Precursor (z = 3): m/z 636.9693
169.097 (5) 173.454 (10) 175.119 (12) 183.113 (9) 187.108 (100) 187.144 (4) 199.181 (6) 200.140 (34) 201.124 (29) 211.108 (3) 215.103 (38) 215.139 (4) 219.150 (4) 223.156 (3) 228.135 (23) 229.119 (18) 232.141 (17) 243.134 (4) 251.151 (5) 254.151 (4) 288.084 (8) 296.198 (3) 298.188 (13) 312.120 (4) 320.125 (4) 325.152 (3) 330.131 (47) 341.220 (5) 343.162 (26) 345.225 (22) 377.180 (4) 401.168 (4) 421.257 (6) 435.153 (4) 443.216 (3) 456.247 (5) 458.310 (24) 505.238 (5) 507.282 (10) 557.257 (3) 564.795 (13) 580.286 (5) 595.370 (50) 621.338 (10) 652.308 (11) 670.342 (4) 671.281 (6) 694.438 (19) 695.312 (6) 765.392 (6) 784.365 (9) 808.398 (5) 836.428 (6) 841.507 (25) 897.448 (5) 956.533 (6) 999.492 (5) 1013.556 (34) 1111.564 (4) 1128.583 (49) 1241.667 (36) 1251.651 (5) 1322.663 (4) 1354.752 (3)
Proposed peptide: LEEYFPMYALFQSDR (fairly high)
Modified residues: none | Elemental formula: C89H125N19O26S | Precursor error: +5.1 ppm | Residues the ladder does not order: L1-E2, E3-M7, S13-D14
Identified fragments: y1 175.119, a2 215.139, b2 243.134, y3 377.180, y4 505.238, y9-NH3²⁺ 557.257, y5 652.308, y6 765.392, y7 836.428, y8 999.492
Probable co-eluting peptide: DVDLNILDGDFVHIIGR, 3+, precursor 637.67. Ions: b2 215.103, y2 232.141, b3 330.131, y3 345.225, b4 443.216, y4 458.310, y5 595.370, b6 670.342, y6 694.438, y7 841.507, y8 956.533, y9 1013.556, y10 1128.583, y11 1241.667, y12 1354.752

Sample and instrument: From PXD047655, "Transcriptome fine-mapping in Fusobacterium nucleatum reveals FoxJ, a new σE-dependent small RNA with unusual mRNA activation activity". Source organism: Fusobacterium nucleatum subsp. nucleatum ATCC 23726. Conditions of this sample: strain: ATCC 23726; material: cells; genome: NZ_CP028109.1. Protease: trypsin. The instrument was Orbitrap Fusion, and the fragmentation method was HCD.